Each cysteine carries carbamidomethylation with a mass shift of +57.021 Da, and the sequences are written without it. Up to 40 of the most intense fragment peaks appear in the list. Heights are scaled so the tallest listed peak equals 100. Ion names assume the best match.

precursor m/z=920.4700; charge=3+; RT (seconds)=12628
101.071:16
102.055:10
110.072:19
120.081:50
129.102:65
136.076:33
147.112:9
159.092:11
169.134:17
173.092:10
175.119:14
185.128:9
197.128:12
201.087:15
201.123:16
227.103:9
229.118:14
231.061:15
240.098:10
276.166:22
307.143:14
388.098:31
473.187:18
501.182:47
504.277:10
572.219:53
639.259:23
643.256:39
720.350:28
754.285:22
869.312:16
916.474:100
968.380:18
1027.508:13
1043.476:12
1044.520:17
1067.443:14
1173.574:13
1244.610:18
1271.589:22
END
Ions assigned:
175.119,y1 +R
276.166,y2 +T
504.277,y4 +VE
720.350,y6 +SE
916.474,y8 +PV
1044.520,y9 +Q
1244.610,y11 +AE
1027.508,y9-NH3
120.081,b2-H2O²⁺
1043.476,b9-NH3
1271.589,b11-NH3
101.071,a1
102.055,imm. E
Best hit: QKEVNENFAIDLIAEQPVSEVETR as its M+1 isotope
Certainty: probable, 90%
Elemental formula: C119H192N32O43
Theoretical neutral mass: 2757.3821 Da
Backbone bonds with an ion: 7 of 23
Protein's organism: Homo sapiens

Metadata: The sample under study is from Homo sapiens. Sample details: material: peripheral blood mononuclear cells; treatment: inflammatory stimulation plus dexamethasone; extract: cytoplasmic proteins. Digestion protease: trypsin. Fragmentation technique: HCD.